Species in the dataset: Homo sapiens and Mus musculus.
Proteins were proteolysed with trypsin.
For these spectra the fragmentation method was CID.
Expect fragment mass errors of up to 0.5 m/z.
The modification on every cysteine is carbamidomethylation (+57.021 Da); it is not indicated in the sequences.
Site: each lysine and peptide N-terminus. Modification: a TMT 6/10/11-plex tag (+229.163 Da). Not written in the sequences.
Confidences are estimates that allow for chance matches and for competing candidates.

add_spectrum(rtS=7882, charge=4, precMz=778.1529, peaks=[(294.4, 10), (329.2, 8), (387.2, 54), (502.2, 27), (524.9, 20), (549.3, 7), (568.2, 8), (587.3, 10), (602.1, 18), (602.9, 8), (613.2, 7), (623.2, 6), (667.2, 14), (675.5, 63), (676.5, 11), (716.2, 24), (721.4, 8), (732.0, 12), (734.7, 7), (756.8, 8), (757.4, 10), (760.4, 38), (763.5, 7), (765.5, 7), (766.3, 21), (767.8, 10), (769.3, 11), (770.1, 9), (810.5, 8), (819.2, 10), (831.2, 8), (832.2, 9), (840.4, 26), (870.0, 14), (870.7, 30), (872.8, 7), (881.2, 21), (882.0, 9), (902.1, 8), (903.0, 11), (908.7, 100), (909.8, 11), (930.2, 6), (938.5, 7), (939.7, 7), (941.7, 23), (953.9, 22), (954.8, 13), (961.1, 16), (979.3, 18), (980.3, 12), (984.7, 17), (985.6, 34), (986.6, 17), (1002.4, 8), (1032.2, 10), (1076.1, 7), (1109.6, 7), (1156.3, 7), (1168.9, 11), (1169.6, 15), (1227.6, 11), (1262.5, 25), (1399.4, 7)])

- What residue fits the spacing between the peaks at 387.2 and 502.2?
  The two peaks differ by 115.0; this matches aspartate (D), residue mass 115.0.

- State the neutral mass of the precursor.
  3108.582 Da = 4 × (m/z − 1.00728).

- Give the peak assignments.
  387.2 y3, 502.2 y4, 602.1 y9^2+, 716.2 y11^2+, 938.5 y15^2+, 1156.3 y19^2+, 1262.5 y21^2+, 587.3 b1, 294.4 b1^2+, 524.9 b5^2+, 568.2 b6^2+, 675.5 b8^2+, 732.0 b9^2+, 840.4 b11^2+, 953.9 b13^2+, 1168.9 b16^2+, 908.7 b19^3+, 941.7 b20^3+, 881.2 y14^2+ or b12-17^2+

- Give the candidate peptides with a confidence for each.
  KPNYSSVDLSEVEWEDRDDVLR (99%)